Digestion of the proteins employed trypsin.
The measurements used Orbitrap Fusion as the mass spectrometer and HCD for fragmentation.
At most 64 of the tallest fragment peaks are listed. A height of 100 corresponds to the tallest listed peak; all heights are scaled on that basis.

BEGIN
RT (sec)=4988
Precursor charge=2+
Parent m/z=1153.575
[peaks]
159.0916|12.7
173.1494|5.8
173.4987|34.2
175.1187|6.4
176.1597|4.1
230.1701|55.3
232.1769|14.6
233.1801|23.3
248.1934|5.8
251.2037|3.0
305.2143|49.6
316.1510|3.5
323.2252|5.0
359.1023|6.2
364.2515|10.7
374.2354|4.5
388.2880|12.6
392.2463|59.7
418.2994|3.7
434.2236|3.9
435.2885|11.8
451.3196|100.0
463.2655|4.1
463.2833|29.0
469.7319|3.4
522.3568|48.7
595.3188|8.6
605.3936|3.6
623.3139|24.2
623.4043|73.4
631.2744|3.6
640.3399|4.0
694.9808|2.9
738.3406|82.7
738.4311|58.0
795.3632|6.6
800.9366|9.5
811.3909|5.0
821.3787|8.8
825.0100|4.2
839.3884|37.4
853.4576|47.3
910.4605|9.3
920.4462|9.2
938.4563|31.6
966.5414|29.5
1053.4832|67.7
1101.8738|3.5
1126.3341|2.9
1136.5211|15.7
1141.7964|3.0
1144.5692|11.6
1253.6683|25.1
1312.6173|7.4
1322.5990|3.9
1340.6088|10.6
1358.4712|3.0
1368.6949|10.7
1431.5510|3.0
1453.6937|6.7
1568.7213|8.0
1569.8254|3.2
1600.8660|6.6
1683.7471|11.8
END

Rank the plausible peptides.
(tmtpro)-SAC(cam)DTVDTWLDDTAK(tmtpro), probability 99%

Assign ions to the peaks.
451.3196,y1
738.3406,b4
623.4043,y3
1053.4832,b7
392.2463,b1
738.4311,y4
305.2143,whole tag
522.3568,y2
853.4576,y5
839.3884,b5
938.4563,b6
966.5414,y6
463.2833,b2
1253.6683,y8
623.3139,b3
1136.5211,b8-18
159.0916,imm(W)
1683.7471,b12
435.2885,a2
1144.5692,prec-18(2+)
364.2515,a1
1368.6949,y9
1340.6088,b9
910.4605,a6
920.4462,b6-18
821.3787,b5-18
595.3188,a3
1568.7213,b11
1312.6173,a9
1453.6937,b10
811.3909,a5
1322.5990,b9-18
605.3936,y3-18
316.1510,int DTV